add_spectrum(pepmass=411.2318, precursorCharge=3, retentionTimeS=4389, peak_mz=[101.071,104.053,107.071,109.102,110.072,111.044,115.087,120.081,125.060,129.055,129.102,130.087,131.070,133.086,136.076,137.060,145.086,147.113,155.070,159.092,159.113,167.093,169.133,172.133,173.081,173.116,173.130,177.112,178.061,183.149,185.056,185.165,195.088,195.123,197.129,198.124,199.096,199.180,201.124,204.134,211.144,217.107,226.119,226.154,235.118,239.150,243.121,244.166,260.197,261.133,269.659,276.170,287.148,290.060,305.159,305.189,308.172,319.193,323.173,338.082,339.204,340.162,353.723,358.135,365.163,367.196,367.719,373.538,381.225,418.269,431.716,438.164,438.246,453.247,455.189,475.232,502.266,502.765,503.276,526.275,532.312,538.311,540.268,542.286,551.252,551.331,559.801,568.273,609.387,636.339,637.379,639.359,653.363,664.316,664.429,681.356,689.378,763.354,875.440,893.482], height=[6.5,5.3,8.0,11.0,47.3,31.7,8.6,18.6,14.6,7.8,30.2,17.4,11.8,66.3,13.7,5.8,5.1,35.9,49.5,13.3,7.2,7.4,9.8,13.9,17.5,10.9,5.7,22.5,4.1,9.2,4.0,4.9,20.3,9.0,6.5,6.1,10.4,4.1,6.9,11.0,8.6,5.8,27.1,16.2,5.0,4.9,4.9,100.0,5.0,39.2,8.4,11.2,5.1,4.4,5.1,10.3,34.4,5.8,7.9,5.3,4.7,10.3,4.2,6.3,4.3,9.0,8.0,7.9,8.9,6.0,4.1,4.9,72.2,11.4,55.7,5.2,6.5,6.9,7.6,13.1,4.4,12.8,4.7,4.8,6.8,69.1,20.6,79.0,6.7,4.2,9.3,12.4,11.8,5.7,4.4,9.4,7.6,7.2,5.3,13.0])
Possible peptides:
  LPQNDLLGHPK, weak
  IPQNDLLGHPK, weak
The sequence fits with Ile and with Leu.
Matched peaks under the best match: {"imm(Q)": 101.07, "imm(H)": 110.07, "y(1)-H2O": 129.10, "y(1)-NH3": 130.09, "y(1)": 147.11, "a(2)": 183.15, "b(2)": 211.14, "y(2)-H2O": 226.15, "y(2)": 244.17, "y(5)^2+": 276.17, "int LGH": 308.17, "b(3)": 339.20, "int PQN": 340.16, "int QND": 358.14, "y(10)^3+": 373.54, "y(3)": 381.23, "y(4)": 438.25, "b(4)": 453.25, "int PQND": 455.19, "y(9)-H2O^2+": 502.27, "y(9)-NH3^2+": 502.77, "b(5)-NH3": 551.25, "y(5)": 551.33, "y(10)^2+": 559.80, "b(5)": 568.27, "a(6)": 653.36, "b(6)": 681.36, "y(8)": 893.48}

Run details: The origin of the sample is Homo sapiens. Sample conditions: method: Q Exactive, LC-MS/MS. The fragments were produced by HCD.